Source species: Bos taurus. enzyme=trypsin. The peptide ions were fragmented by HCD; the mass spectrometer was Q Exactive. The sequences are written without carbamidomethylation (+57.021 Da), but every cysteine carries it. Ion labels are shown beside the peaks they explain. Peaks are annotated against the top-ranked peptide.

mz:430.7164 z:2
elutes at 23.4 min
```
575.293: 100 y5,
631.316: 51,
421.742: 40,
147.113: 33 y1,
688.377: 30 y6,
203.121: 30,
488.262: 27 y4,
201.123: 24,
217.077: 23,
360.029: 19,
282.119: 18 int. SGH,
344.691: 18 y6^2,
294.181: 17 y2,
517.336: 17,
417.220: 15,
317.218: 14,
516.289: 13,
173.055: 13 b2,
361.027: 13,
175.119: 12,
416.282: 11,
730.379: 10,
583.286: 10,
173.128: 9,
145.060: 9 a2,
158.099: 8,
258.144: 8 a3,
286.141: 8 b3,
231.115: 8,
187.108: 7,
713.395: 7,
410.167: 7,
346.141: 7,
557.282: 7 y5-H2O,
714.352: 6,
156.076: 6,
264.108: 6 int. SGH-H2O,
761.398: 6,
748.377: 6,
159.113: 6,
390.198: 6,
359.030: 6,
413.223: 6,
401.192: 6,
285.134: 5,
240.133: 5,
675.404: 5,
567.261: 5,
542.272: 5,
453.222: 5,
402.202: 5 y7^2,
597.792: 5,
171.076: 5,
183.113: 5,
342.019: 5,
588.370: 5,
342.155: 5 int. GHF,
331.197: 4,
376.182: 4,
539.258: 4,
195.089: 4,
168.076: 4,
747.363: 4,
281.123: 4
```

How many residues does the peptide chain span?
Residue count: 8.

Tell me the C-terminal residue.
Lysine, i.e. K.

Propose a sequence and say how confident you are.
#1 GDLSGHFK: 0.99

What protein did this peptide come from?
Annexin A3 (ANXA3, Q3SWX7), residues 74 to 81 (other genes whose proteins hold it: 1).